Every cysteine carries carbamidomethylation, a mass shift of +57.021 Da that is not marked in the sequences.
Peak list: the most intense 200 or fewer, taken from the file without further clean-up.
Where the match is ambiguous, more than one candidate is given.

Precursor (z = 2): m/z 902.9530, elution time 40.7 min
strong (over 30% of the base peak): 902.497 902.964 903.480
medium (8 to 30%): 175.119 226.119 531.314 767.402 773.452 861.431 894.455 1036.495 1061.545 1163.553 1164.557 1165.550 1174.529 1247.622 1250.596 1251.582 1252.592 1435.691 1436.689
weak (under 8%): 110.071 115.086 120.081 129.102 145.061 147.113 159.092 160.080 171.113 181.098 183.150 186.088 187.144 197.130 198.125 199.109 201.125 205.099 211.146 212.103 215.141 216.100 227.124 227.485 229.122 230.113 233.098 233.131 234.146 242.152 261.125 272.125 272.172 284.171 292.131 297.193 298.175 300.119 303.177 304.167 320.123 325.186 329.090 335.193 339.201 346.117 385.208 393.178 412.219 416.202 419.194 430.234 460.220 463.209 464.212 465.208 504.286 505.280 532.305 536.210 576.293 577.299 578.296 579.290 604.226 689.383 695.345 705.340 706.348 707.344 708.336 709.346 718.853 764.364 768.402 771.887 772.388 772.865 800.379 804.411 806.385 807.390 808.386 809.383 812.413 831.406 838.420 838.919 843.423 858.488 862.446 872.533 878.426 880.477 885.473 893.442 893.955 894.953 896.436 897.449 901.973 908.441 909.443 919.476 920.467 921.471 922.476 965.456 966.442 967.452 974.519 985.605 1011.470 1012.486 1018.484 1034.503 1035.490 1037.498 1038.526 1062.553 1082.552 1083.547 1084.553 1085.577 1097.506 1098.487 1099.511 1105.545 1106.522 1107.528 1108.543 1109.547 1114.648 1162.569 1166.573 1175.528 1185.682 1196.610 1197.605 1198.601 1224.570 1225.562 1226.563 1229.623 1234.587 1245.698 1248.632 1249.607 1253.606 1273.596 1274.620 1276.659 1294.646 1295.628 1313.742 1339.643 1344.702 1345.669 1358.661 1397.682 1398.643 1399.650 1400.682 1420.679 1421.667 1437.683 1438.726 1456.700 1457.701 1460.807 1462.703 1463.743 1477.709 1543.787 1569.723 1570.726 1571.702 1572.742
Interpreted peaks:
- y1, 147.113
- y2, 234.146
- y3, 335.193
- y5, 531.314
- y7, 689.383
- y8, 804.411
- y9, 861.431
- y10, 974.519
- y11, 1061.545
- y12, 1247.622
- y14, 1462.703
- b3, 230.113
- b5, 430.234
- b8, 831.406
- b13, 1274.620
- y1-H2O, 129.102
- y9-H2O, 843.423
- y12-H2O, 1229.623
- y13-NH3, 1358.661
- b3-H2O, 212.103
- b4-H2O, 325.186
- b5-H2O, 412.219
- b11-NH3, 1099.511
- parent-H2O 2+, 893.955
- parent-NH3 2+, 894.455
- parent 2+, 902.964
- internal-TPV, 298.175
- internal-PVTS, 385.208
- W immonium, 159.092
- parent-NH3 2+ isotope, 894.953
- y11 isotope, 1062.553
- y12 isotope, 1248.632
Interpretation: GATLSQWSLGN(+0.98)GTPVTSK
How sure: firm
Alternatives: none
Chemical formula: C78H125N21O28 | Precursor error: -4.9 ppm | Bonds covered: 13 of 17 | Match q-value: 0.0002 | From protein: Endoplasmic reticulum metallopeptidase 1 (ERMP1, A0ABI0NKG0) | Position in protein: 815-832 | Stretches of unproven order: G1-T3, G12-T13, P14-V15

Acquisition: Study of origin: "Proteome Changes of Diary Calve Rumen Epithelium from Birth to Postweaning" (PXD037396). Sample source (organism): Bos taurus. Recorded for this sample: strain: Holstein; material: rumen epithelium. Enzyme: trypsin. How were the spectra acquired? On Q Exactive HF, using HCD.